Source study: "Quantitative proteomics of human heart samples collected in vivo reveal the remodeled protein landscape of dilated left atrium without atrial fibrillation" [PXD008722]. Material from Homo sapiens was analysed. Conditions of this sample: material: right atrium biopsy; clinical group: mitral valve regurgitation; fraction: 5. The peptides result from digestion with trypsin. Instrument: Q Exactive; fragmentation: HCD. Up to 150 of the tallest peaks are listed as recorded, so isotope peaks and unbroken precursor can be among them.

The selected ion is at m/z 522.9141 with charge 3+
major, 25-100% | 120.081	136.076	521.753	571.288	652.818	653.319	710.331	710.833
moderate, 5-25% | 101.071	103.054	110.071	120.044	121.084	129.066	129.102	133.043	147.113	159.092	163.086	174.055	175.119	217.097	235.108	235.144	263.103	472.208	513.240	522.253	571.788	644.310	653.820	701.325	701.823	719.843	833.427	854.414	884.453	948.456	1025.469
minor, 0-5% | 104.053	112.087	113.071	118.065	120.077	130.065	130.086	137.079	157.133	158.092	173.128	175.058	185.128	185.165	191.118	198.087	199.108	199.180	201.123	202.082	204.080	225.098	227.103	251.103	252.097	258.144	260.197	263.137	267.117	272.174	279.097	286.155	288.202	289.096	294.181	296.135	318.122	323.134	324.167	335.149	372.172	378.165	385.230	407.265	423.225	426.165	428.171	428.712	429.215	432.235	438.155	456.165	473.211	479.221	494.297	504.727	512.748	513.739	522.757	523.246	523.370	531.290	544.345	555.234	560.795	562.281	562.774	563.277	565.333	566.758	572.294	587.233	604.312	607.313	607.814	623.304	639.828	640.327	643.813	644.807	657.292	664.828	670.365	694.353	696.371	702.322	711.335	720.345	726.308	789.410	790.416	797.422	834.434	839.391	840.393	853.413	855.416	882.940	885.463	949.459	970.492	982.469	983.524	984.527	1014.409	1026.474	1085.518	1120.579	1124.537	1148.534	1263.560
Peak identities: 175.12 -> y1 +R | 335.15 -> y2 +C[+57.0215] | 472.21 -> y3 +H | 587.23 -> y4 +D | 372.17 -> y5++ +R | 428.71 -> y6++ +L | 571.29 -> y8++ +VW | 652.82 -> y9++ +Y | 710.33 -> y10++ +D | 263.10 -> b2 +FD | 426.17 -> b3 +Y | 158.09 -> y1-NH3 | 318.12 -> y2-NH3 | 726.31 -> y5-NH3 | 839.39 -> y6-NH3 | 1025.47 -> y7-NH3 | 512.75 -> y7-H2O++ | 513.24 -> y7-NH3++ | 1124.54 -> y8-NH3 | 562.28 -> y8-H2O++ | 562.77 -> y8-NH3++ | 643.81 -> y9-H2O++ | 644.31 -> y9-NH3++ | 701.33 -> y10-H2O++ | 701.82 -> y10-NH3++ | 235.11 -> a2 | 235.14 -> int(YV-CO) | 251.10 -> int(DY-CO) | 263.14 -> int(YV) | 279.10 -> int(DY) | 286.16 -> int(VW) | 378.17 -> int(DYV) | 110.07 -> imm. H | 112.09 -> imm. R-NH3 | 120.08 -> imm. F | 133.04 -> imm. C(cam) | 136.08 -> imm. Y | 159.09 -> imm. W | 121.08 -> imm. F isotope | 137.08 -> imm. Y isotope | 429.22 -> y6++ isotope | 473.21 -> y3 isotope | 513.74 -> y7-NH3++ isotope | 563.28 -> y8-NH3++ isotope | 571.79 -> y8++ isotope | 572.29 -> y8++ 2nd isotope | 644.81 -> y9-NH3++ isotope | 653.32 -> y9++ isotope | 653.82 -> y9++ 2nd isotope | 702.32 -> y10-NH3++ isotope | 710.83 -> y10++ isotope | 711.34 -> y10++ 2nd isotope | 840.39 -> y6-NH3 isotope | 1026.47 -> y7-NH3 isotope
ID: FDYVWLRDHC[+57.0215]R, probability 0.99
Mods: carbamidomethylation on C10 | Calculated monoisotopic mass: 1565.7198 Da | Precursor error: +0.4 ppm | Share of listed intensity explained: 64% | Taxon: Homo sapiens | Neutral mass: 1565.720 Da | Stretches of unproven order: V4-W5